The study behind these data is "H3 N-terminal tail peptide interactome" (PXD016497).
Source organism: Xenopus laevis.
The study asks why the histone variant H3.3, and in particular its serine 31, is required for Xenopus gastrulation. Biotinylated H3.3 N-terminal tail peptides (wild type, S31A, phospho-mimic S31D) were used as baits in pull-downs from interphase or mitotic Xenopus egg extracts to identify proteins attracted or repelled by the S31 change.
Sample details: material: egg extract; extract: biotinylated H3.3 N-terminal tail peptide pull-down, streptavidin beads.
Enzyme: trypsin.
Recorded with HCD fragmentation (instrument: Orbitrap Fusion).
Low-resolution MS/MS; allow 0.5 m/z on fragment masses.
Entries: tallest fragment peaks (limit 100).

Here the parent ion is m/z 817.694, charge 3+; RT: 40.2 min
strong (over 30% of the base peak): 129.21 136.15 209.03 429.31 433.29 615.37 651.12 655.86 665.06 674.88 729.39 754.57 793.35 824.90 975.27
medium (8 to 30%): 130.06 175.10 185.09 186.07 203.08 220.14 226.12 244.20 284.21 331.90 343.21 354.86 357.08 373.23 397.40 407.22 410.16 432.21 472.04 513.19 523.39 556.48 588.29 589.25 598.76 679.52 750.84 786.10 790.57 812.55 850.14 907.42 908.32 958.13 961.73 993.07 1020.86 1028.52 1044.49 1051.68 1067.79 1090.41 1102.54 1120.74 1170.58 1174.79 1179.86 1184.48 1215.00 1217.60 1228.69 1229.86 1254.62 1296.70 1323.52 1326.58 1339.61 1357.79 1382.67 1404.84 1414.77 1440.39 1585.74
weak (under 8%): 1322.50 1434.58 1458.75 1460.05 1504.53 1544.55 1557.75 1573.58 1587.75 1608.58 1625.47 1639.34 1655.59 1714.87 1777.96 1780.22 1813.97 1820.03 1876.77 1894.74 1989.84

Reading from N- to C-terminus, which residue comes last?
Serine (S).

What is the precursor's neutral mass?
M = (m/z − 1.00728) × 3 = 2450.060 Da.

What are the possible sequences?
{"HAYGLGEHYNSVEQLDTSTENS": "almost certain"}

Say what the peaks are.
793.35: b14++, 655.86: b12-H2O++, 729.39: b13++, 209.03: b2, 136.15: imm(Y), 665.06: b12++, 615.37: b11++, 429.31: b4, 433.29: b8++, 850.14: b15++, 907.42: b16++, 203.08: y2-NH3, 958.13: b17++, 1028.52: b9, 220.14: y2, 432.21: y4-H2O, 1585.74: b14, 1813.97: b16, 1557.75: a14

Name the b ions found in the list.
b2, b4, b8, b9, b11, b12, b13, b14, b15, b16 and b17.